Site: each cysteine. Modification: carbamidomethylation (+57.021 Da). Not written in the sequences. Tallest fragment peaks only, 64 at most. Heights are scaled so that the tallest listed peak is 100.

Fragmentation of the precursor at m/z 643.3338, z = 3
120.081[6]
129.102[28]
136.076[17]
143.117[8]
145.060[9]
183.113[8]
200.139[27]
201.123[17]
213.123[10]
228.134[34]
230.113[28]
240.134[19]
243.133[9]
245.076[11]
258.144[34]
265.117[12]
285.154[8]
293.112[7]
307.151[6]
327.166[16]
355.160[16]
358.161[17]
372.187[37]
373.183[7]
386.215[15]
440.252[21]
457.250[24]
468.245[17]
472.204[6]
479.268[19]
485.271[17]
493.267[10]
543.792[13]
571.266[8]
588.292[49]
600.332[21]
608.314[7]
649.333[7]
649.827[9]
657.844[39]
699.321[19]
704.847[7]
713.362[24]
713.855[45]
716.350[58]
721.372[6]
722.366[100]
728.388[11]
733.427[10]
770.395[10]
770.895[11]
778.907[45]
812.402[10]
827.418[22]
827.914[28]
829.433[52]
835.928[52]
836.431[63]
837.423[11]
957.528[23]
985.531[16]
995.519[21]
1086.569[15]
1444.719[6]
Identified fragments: 230.113 [y2 +PN]; 386.215 [y3 +R]; 457.250 [y4 +A]; 588.292 [y5 +M]; 716.350 [y6 +Q]; 829.433 [y7 +L]; 957.528 [y8 +K]; 479.268 [y8 2+]; 1086.569 [y9 +E]; 543.792 [y9 2+]; 600.332 [y10 2+ +L]; 657.844 [y11 2+ +D]; 722.366 [y12 2+ +E]; 778.907 [y13 2+ +I]; 835.928 [y14 2+ +N]; 145.060 [b2 +SG]; 258.144 [b3 +L]; 372.187 [b4 +N]; 485.271 [b5 +I]; 571.266 [y5-NH3]; 699.321 [y6-NH3]; 812.402 [y7-NH3]; 649.333 [y11-NH3 2+]; 713.362 [y12-H2O 2+]; 713.855 [y12-NH3 2+]; 770.395 [y13-NH3 2+]; 827.418 [y14-NH3 2+]; 240.134 [b3-H2O]; 355.160 [b4-NH3]; 468.245 [b5-NH3]; 200.139 [internal LN-CO]; 228.134 [internal LN]; 243.133 [internal IE]; 245.076 [internal ED]; 285.154 [internal GLN]; 358.161 [internal IED]; 472.204 [internal NIED]; 770.895 [y13-NH3 2+ isotope]; 827.914 [y14-NH3 2+ isotope]; 836.431 [y14 2+ isotope]
Call: SGLNIEDLEKLQMARPN
Certainty: 0.99
Modified residues: none
Chemical formula: C81H138N24O28S
Theoretical neutral mass: 1926.9833 Da
Error: -1.9 ppm
Share of listed intensity explained: 79%
Organism: Homo sapiens
Residues the ladder does not order: S1-G2, P16-N17

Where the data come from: The sample was sourced from Homo sapiens. Frag. method: HCD.